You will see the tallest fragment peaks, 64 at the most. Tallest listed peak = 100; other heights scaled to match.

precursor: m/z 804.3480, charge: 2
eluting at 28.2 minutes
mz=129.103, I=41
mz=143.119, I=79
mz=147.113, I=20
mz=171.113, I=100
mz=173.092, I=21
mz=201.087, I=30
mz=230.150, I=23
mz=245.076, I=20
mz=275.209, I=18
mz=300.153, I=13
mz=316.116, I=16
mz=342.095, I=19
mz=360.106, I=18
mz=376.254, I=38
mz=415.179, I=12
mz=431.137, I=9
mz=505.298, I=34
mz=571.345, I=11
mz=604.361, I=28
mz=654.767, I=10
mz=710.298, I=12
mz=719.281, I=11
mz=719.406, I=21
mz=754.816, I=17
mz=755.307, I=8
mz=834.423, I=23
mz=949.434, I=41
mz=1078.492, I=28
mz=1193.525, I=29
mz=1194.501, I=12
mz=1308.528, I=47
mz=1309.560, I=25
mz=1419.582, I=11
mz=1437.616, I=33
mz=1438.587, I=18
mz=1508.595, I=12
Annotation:
  171.113 b2
  143.119 a2
  1308.528 y11
  129.103 y1-H2O
  949.434 y8
  376.254 y3
  505.298 y4
  201.087 AE internal
  1193.525 y10
  1078.492 y9
  604.361 y5
  834.423 y7
  230.150 TK internal
  719.406 y6
  173.092 AE-CO internal
  245.076 ED internal
  147.113 y1
  342.095 EDD-H2O internal
  275.209 y2
  360.106 EDD internal
  754.816 y13²⁺
  316.116 AED internal
  300.153 b3
  710.298 y12-H2O²⁺
  415.179 b4
  1508.595 y13
  1419.582 y12-H2O
  654.767 y11²⁺
  431.137 AEDD internal
Possible peptides:
- VAEDDEDDDVETKK | very high
Modifications: none
Elemental formula: C64H102N16O32
Calculated mass: 1606.6846 Da
Share of listed intensity explained: 87%
Cleavages seen: 13 of 13
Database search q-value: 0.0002
Measured neutral mass: 1606.681 Da
Stretches of unproven order: none

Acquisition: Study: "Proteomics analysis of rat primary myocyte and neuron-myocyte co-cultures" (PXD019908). This sample is of Rattus norvegicus origin. Conditions of this sample: material: neonatal cardiomyocyte and sympathetic neuron co-culture cells; treatment: co-culture with sympathetic stellate neurons. The protease used was trypsin. Data were collected on Q Exactive.